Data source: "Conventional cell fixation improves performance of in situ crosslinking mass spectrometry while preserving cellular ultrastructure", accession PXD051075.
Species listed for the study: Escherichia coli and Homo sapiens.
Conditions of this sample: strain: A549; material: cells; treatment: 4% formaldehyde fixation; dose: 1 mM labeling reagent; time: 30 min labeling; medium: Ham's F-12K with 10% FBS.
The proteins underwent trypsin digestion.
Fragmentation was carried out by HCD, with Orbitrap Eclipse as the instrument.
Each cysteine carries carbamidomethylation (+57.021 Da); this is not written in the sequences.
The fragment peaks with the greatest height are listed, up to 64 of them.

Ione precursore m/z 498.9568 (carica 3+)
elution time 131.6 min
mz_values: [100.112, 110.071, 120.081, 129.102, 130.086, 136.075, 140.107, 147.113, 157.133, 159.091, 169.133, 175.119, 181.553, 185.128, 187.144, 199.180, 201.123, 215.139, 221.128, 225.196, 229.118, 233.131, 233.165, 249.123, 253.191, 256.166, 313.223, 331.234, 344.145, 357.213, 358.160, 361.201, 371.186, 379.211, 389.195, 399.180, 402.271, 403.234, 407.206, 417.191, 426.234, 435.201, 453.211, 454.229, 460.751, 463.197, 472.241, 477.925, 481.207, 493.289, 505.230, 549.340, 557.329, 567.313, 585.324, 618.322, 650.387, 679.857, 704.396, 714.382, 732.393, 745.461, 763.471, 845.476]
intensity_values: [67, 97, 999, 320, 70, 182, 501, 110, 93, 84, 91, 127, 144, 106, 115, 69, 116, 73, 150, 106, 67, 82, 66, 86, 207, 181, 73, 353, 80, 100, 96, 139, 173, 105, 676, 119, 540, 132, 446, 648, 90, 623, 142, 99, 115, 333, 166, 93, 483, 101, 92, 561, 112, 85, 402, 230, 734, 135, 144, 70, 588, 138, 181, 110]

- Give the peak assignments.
  immonium F (120.081) | y1-H2O (129.102) | y1-NH3 (130.086) | y1 (147.113) | y2-H2O (313.223) | y2 (331.234) | internal-VED (344.145) | b3 (357.213) | internal-EDL (358.160) | y3 (402.271) | internal-FAK(+56.03) (403.234) | b4-H2O (454.229) | b4 (472.241) | internal-EDLF (505.230) | y4 (549.340) | a5 (557.329) | b5-H2O (567.313) | b5 (585.324) | y5 (650.387) | a6 (704.396) | b6-H2O (714.382) | b6 (732.393) | y6-H2O (745.461) | y6 (763.471) | b7 (845.476)

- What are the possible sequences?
  KVEDLFLTFAK(+56.03)K - 0.90

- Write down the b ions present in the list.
  b3, b4, b5, b6 and b7.

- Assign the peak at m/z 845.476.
  The ion observed at m/z 845.476 is b7. It represents the first 7 residues (KVEDLFL), charge 1+.